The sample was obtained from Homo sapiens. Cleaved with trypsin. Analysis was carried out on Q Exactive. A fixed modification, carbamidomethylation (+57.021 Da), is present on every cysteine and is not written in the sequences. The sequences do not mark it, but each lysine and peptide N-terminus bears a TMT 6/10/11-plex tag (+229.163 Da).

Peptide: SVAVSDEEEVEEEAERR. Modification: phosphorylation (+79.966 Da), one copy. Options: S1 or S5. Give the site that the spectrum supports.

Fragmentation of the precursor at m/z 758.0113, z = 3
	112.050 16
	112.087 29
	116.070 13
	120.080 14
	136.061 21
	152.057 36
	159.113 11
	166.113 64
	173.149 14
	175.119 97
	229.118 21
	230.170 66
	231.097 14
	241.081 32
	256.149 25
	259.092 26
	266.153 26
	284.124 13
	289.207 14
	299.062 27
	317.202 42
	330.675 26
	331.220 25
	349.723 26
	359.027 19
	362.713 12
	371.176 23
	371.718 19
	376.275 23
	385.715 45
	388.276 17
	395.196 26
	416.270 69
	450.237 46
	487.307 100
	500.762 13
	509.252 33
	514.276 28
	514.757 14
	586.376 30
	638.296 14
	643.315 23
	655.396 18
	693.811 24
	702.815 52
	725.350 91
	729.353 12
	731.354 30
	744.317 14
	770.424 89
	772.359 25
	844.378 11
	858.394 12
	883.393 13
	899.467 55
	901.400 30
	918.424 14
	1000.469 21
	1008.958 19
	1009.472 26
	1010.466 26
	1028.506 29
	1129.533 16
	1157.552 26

Compatible with b1 at 317.202, b2 at 416.270 and b3 at 487.307: S5. Not compatible: S1. The answer is S5, corresponding to SVAVS[Phospho]DEEEVEEEAERR.

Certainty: 99%
Marked peaks: 487.307 b3, 175.119 y1, 725.350 p-H3PO4+++, 770.424 b6-H3PO4, 416.270 b2, 230.170 whole tag, 166.113 y2++, 899.467 b7-H3PO4, 702.815 y11++, 317.202 b1, 509.252 y8++, 241.081 int EE-H2O, 586.376 b4, 901.400 y7-NH3, 1028.506 b8-H3PO4, 112.087 imm(R-NH3), 514.276 y4-NH3, 330.675 y5++, 259.092 int EE, 395.196 y6++, 1157.552 b9-H3PO4, 266.153 y4++, 331.220 y2, 772.359 y6-NH3, 693.811 y11-H2O++, 643.315 y5-NH3, 229.118 int EV, 1000.469 y8-NH3, 655.396 b5-H3PO4, 388.276 a2, 918.424 y7, 289.207 a1, 231.097 int EE-CO, 638.296 y10++, 844.378 y14-H3PO4++